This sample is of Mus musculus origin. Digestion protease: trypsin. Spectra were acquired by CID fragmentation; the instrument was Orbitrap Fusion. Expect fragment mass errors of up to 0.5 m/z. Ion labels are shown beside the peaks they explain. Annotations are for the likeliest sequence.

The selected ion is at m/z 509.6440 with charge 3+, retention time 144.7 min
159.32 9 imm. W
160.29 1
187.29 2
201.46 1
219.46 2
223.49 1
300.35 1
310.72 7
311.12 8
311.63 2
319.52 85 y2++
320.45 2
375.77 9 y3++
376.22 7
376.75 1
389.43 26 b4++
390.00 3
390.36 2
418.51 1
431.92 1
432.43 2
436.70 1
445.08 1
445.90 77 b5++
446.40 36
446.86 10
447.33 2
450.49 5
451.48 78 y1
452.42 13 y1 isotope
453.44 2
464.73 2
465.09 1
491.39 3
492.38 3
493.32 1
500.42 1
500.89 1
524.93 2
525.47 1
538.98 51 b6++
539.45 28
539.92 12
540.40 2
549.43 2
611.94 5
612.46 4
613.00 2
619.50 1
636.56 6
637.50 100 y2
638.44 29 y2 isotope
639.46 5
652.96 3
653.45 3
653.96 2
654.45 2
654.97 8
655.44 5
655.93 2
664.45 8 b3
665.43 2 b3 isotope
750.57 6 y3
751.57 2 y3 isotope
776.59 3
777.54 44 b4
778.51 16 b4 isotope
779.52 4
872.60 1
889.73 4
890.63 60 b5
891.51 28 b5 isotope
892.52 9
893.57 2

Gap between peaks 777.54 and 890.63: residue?
A residue mass of 113.08, that of leucine or isoleucine (L/I), matches the observed gap of 113.09.

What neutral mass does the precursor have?
1525.910 Da, calculated as (m/z − 1.00728) × 3.

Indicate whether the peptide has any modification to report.
Yes, it is modified: an iTRAQ 8-plex tag on the N-terminus and an iTRAQ 8-plex tag on K7.

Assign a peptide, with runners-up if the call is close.
[+304.2054]-LMDLLWK[+304.2054]
P(correct): 95%